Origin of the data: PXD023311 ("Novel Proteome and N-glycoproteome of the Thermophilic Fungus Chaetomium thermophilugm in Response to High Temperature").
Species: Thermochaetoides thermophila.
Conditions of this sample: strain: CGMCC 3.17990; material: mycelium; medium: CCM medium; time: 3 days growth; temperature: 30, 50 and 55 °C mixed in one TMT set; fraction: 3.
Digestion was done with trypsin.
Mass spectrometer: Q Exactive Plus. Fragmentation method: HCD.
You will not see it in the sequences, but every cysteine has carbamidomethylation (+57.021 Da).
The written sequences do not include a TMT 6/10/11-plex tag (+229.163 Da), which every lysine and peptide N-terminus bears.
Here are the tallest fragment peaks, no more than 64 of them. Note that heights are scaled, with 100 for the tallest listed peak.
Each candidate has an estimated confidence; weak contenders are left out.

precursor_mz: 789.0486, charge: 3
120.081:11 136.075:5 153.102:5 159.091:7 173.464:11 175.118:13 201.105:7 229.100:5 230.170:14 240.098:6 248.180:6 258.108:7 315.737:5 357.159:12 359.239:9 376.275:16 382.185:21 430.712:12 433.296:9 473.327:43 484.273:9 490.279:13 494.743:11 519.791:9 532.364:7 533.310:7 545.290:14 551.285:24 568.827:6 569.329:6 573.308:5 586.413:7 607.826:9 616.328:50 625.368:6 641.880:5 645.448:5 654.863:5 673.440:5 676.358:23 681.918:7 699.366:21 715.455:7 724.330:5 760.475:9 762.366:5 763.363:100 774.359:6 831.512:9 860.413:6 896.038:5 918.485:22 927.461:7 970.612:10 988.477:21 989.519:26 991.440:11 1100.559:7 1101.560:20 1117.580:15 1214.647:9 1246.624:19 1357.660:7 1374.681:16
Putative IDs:
* WEAM[Oxidation]PMQEQAELWMALR (99%)
Mods: oxidation on M4 | Calculated mass: 2364.1268 Da | Mass error: -1.2 ppm | Bond coverage: 13 of 16 | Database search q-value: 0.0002 | Protein match: Cytochrome c oxidase polypeptide V (CTHT_0001220, G0RZ05) | Organism: Chaetomium thermophilum | Observed mass: 2364.124 Da
Matched peaks:
* 159.091 = immonium W
* 175.118 = y1
* 201.105 = int PM-CO
* 229.100 = int PM
* 230.170 = whole tag
* 240.098 = int QE-H2O
* 258.108 = int QE
* 357.159 = int PMQ
* 359.239 = y3
* 490.279 = y4
* 545.290 = b2
* 616.328 = b3
* 676.358 = y5
* 699.366 = b4-CH4SO
* 763.363 = b4
* 860.413 = b5
* 918.485 = y7
* 927.461 = b6-CH4SO
* 989.519 = y8
* 1100.559 = y9-NH3
* 1117.580 = y9
* 1246.624 = y10
* 1357.660 = y11-NH3
* 1374.681 = y11